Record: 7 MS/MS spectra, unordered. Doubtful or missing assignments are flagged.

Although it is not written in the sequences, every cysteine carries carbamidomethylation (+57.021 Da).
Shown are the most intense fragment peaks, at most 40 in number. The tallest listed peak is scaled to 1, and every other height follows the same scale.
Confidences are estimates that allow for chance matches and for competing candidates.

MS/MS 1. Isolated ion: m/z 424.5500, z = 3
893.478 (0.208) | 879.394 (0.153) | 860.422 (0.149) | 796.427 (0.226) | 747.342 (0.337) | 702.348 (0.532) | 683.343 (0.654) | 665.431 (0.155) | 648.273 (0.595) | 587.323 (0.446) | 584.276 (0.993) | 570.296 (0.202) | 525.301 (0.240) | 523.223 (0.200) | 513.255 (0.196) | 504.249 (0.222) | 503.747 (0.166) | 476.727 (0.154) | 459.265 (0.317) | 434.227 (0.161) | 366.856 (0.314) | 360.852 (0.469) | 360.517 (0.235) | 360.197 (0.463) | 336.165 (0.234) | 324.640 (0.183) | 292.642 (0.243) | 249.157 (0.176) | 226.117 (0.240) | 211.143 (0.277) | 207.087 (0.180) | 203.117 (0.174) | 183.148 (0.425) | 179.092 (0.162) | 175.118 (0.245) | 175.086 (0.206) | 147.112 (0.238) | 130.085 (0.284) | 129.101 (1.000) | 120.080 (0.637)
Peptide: ADKPLVGT[Dehydrated]GM[Oxidation]ER (doubtful, 25%); else ADKPLVGTGM[Oxidation]E[Dehydrated]R (doubtful, 15%); else something else (tentative, 60%)
Same sequence; the site is what is uncertain.
Fragment annotation under the best match:
| m/z | ion |
|---|---|
| 175.118 | y1 |
| 292.642 | y6-CH4SO^2 |
| 324.640 | y6^2 |
| 525.301 | b5 |
| 584.276 | y6-CH4SO |
| 648.273 | y6 |
| 683.343 | y7-CH4SO |
| 747.342 | y7 |
| 796.427 | y8-CH4SO |
| 860.422 | y8 |
| 893.478 | y9-CH4SO |

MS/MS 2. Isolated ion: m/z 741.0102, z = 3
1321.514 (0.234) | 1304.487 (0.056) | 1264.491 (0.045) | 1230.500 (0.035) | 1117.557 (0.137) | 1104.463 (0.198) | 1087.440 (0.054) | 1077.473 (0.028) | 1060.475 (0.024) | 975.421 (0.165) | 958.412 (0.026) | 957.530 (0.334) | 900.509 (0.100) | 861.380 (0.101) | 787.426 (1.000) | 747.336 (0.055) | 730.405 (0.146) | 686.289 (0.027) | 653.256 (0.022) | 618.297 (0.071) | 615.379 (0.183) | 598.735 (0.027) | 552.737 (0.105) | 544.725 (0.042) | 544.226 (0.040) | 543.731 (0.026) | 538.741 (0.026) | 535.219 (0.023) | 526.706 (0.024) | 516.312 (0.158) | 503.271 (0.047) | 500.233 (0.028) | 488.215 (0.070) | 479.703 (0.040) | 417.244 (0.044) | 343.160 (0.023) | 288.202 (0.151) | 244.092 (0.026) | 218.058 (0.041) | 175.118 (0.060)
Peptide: LHVH[Oxidation]DENNECGIGDVVEIR (doubtful, 35%); else LH[Oxidation]VHDENNECGIGDVVEIR (doubtful, 35%); else something else (doubtful, 30%)
Same sequence; the site is what is uncertain.
Fragment annotation under the best match:
| m/z | ion |
|---|---|
| 175.118 | y1 |
| 218.058 | internal CG |
| 244.092 | internal EN |
| 288.202 | y2 |
| 343.160 | internal GIGD |
| 417.244 | y3 |
| 479.703 | b8-NH3^2 |
| 488.215 | b8^2 |
| 503.271 | b4 |
| 516.312 | y4 |
| 543.731 | b9-H2O^2 |
| 544.226 | b9-NH3^2 |
| 544.725 | b9-NH3^2+i |
| 552.737 | b9^2 |
| 615.379 | y5 |
| 618.297 | b5 |
| 730.405 | y6 |
| 747.336 | b6 |
| 787.426 | y7 |
| 861.380 | b7 |
| 900.509 | y8 |
| 957.530 | y9 |
| 975.421 | b8 |
| 1087.440 | b9-NH3 |
| 1104.463 | b9 |
| 1117.557 | y10 |
| 1264.491 | b10 |
| 1304.487 | b11-NH3 |
| 1321.514 | b11 |

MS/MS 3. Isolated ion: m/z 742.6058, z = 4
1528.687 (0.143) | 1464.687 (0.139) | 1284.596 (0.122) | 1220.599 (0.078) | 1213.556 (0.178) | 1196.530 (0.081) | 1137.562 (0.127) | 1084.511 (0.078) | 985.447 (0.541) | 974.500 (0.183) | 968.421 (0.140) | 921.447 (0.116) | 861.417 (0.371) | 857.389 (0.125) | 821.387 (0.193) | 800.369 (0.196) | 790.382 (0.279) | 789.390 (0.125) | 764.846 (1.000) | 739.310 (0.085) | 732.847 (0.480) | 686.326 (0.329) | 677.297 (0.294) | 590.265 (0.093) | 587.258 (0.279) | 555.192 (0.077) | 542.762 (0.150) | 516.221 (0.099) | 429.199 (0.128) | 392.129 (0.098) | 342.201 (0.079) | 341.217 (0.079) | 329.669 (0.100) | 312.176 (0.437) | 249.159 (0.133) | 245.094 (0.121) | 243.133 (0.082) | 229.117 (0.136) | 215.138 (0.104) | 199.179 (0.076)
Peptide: DRPM[Oxidation]AVNGQVEILPMM[Dioxidation]YLALSYDHR (tentative, 55%); else DRPM[Oxidation]AVNGQVEILPM[Dioxidation]MYLALSYDHR (doubtful, 30%); else something else (doubtful, 15%)
Same sequence; the site is what is uncertain.
Fragment annotation under the best match:
| m/z | ion |
|---|---|
| 215.138 | internal EI-CO |
| 229.117 | internal VE |
| 243.133 | internal EI |
| 245.094 | internal PM[Oxidation] |
| 312.176 | y2 |
| 342.201 | internal VEI |
| 392.129 | internal PMM[Dioxidation] |
| 429.199 | b8^2 |
| 516.221 | b4 |
| 542.762 | b10^2 |
| 555.192 | internal PMM[Dioxidation]Y |
| 587.258 | b5 |
| 590.265 | y4 |
| 677.297 | y5 |
| 686.326 | b6 |
| 739.310 | internal PMM[Dioxidation]YLA |
| 764.846 | y12^2 |
| 790.382 | y6 |
| 800.369 | b7 |
| 821.387 | y13^2 |
| 857.389 | b8 |
| 861.417 | y7 |
| 921.447 | b9-CH4SO |
| 968.421 | b9-NH3 |
| 974.500 | y8 |
| 985.447 | b9 |
| 1084.511 | b10 |
| 1137.562 | y9 |
| 1196.530 | b11-NH3 |
| 1213.556 | b11 |
| 1528.687 | y12 |

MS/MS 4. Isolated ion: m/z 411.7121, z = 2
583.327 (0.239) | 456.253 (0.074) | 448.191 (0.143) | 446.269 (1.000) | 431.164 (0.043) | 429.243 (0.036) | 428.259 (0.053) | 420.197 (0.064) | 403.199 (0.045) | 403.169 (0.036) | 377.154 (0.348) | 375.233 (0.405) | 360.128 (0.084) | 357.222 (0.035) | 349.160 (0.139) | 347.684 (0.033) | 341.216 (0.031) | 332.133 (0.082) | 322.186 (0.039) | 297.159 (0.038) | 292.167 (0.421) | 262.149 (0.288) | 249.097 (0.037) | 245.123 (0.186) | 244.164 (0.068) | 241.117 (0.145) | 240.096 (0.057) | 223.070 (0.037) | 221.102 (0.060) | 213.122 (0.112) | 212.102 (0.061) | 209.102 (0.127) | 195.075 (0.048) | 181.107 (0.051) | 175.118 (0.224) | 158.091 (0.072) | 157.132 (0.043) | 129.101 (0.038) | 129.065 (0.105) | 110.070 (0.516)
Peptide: [Glu->pyro-Glu]-EQHAISR (leaning, 75%); else something else (doubtful, 25%)
Fragment annotation:
| m/z | ion |
|---|---|
| 110.070 | immonium H |
| 158.091 | y1-NH3 |
| 175.118 | y1 |
| 181.107 | internal HA-CO |
| 209.102 | internal HA |
| 212.102 | a2 |
| 223.070 | b2-NH3 |
| 240.096 | b2 |
| 245.123 | y2-NH3 |
| 262.149 | y2 |
| 292.167 | y5^2 |
| 322.186 | internal HAI |
| 347.684 | y6-NH3^2 |
| 349.160 | a3 |
| 357.222 | y3-H2O |
| 360.128 | b3-NH3 |
| 375.233 | y3 |
| 377.154 | b3 |
| 403.199 | precursor-NH3^2 |
| 420.197 | a4 |
| 428.259 | y4-H2O |
| 429.243 | y4-NH3 |
| 431.164 | b4-NH3 |
| 446.269 | y4 |
| 448.191 | b4 |
| 583.327 | y5 |

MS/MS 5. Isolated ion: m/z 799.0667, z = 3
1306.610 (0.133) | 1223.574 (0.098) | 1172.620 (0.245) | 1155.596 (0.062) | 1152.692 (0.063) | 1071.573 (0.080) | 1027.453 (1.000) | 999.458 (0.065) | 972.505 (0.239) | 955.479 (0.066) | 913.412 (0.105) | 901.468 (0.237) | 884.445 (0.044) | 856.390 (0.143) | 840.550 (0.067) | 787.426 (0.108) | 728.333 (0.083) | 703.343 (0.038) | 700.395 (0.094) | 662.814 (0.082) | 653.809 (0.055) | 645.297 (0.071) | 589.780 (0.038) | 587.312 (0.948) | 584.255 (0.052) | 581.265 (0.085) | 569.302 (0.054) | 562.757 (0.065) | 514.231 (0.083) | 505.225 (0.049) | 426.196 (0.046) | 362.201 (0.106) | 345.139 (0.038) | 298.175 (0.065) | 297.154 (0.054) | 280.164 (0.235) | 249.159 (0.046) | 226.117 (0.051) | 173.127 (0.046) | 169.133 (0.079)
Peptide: [Formyl]-SQTVHFQGNPVTVANSIPQAGSK (tentative, 60%); else SQT[Formyl]VHFQGNPVTVANSIPQAGSK (doubtful, 15%); else S[Formyl]QTVHFQGNPVTVANSIPQAGSK (doubtful, 15%)
Same sequence; the site is what is uncertain.
Fragment annotation under the best match:
| m/z | ion |
|---|---|
| 226.117 | internal PQ |
| 280.164 | internal PVT-H2O |
| 297.154 | internal PQA |
| 298.175 | internal PVT |
| 345.139 | b3 |
| 362.201 | y4 |
| 426.196 | b4-H2O |
| 505.225 | b9-H2O^2 |
| 514.231 | b9^2 |
| 562.757 | b10^2 |
| 569.302 | y6-H2O |
| 581.265 | b5 |
| 587.312 | y6 |
| 653.809 | b12-H2O^2 |
| 662.814 | b12^2 |
| 700.395 | y7 |
| 703.343 | b13-H2O^2 |
| 728.333 | b6 |
| 787.426 | y8 |
| 856.390 | b7 |
| 884.445 | y9-NH3 |
| 901.468 | y9 |
| 913.412 | b8 |
| 955.479 | y10-NH3 |
| 972.505 | y10 |
| 999.458 | a9 |
| 1027.453 | b9 |
| 1071.573 | y11 |
| 1155.596 | y12-NH3 |
| 1172.620 | y12 |
| 1223.574 | b11 |
| 1306.610 | b12-H2O |

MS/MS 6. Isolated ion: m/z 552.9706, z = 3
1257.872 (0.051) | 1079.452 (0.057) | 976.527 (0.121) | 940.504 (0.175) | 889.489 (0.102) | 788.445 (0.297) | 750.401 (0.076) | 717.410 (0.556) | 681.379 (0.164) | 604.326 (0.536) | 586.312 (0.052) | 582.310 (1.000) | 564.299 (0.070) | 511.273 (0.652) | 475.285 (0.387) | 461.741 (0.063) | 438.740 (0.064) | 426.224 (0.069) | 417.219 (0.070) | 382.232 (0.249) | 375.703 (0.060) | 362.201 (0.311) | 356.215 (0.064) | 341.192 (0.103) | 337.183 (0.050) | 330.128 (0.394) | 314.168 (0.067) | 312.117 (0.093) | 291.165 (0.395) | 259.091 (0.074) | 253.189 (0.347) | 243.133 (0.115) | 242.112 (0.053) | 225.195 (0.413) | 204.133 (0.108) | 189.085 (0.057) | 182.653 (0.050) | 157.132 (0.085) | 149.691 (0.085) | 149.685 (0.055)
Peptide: [Delta:H(2)C(2)]-ILEEAVSTALELASGK (fairly confident, 90%)
Precursor mass error: -4.9 ppm
Fragment annotation:
| m/z | ion |
|---|---|
| 189.085 | internal ST |
| 204.133 | y2 |
| 225.195 | a2 |
| 243.133 | internal LE |
| 253.189 | b2 |
| 259.091 | internal EE |
| 291.165 | y3 |
| 312.117 | internal EEA-H2O |
| 314.168 | internal ALE |
| 330.128 | internal EEA |
| 356.215 | internal LEL |
| 362.201 | y4 |
| 382.232 | b3 |
| 475.285 | y5 |
| 511.273 | b4 |
| 564.299 | b5-H2O |
| 582.310 | b5 |
| 586.312 | y6-H2O |
| 604.326 | y6 |
| 681.379 | b6 |
| 717.410 | y7 |
| 750.401 | b7-H2O |
| 788.445 | y8 |
| 889.489 | y9 |
| 976.527 | y10 |

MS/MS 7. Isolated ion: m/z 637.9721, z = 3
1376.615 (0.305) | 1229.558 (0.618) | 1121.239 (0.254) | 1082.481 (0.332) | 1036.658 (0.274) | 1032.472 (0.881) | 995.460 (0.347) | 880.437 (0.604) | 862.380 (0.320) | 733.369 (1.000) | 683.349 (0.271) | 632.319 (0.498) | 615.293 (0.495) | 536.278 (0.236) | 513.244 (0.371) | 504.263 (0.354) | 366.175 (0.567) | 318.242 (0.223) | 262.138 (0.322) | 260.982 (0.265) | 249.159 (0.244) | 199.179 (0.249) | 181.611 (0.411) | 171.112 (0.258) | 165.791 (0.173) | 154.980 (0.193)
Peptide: AVLDHFFSDFTQQ[Deamidated]LDK (fairly confident, 85%); else AVLDHFFSDFTQ[Deamidated]QLDK (doubtful, 10%)
Same sequence; the site is what is uncertain.
Elemental formula: C88H126N20O28
Precursor mass error: -5.5 ppm
Fragment annotation under the best match:
| m/z | ion |
|---|---|
| 171.112 | b2 |
| 262.138 | y2 |
| 366.175 | internal LDH |
| 504.263 | y4 |
| 513.244 | internal LDHF |
| 536.278 | b5 |
| 632.319 | y5 |
| 683.349 | b6 |
| 733.369 | y6 |
| 880.437 | y7 |
| 995.460 | y8 |
| 1032.472 | b9 |
| 1082.481 | y9 |
| 1229.558 | y10 |
| 1376.615 | y11 |

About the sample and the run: Digested with trypsin. Mass spectrometer Orbitrap Fusion Lumos, fragmentation HCD.